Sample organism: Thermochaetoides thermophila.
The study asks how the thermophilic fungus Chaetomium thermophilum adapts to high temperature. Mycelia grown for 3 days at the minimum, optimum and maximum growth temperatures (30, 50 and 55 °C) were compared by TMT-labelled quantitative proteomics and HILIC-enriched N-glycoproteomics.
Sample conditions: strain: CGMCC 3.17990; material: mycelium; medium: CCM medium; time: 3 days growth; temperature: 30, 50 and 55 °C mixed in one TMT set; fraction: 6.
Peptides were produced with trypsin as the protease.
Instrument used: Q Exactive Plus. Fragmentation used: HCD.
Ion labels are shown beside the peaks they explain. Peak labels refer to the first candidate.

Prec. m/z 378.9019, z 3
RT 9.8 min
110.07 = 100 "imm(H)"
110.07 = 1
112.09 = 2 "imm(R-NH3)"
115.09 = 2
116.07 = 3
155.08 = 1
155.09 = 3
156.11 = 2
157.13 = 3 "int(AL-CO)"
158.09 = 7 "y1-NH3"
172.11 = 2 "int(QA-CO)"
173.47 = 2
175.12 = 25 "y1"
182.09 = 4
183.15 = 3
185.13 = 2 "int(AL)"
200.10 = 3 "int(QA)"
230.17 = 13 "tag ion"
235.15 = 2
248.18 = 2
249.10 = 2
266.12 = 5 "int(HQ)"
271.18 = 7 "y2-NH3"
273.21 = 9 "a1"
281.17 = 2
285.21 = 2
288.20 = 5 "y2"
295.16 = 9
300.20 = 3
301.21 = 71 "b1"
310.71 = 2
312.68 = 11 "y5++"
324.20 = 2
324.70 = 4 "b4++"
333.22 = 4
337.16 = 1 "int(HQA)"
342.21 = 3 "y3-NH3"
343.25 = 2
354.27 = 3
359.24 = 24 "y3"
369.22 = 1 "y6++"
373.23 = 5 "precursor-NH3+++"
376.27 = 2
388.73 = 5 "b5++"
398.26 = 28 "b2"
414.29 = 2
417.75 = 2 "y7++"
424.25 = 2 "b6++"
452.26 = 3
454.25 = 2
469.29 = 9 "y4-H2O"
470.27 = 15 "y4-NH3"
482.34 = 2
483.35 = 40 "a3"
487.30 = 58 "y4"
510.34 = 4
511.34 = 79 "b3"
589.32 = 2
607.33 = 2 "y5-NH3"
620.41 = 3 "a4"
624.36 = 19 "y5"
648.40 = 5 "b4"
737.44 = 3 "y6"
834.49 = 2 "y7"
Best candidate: [TMT6plex]-APLHQALR (99%)
Modifications: a TMT 6/10/11-plex tag on the N-terminus; Elemental formula: C48[13C]4H88N15[15N]O12; Theoretical neutral mass: 1133.6872 Da; Error: -2.9 ppm; Matched intensity: 89%; Protein: Uncharacterized protein (CTHT_0043610, G0S8W0); Residues: 33-40; Species: Chaetomium thermophilum; Residues the ladder does not order: none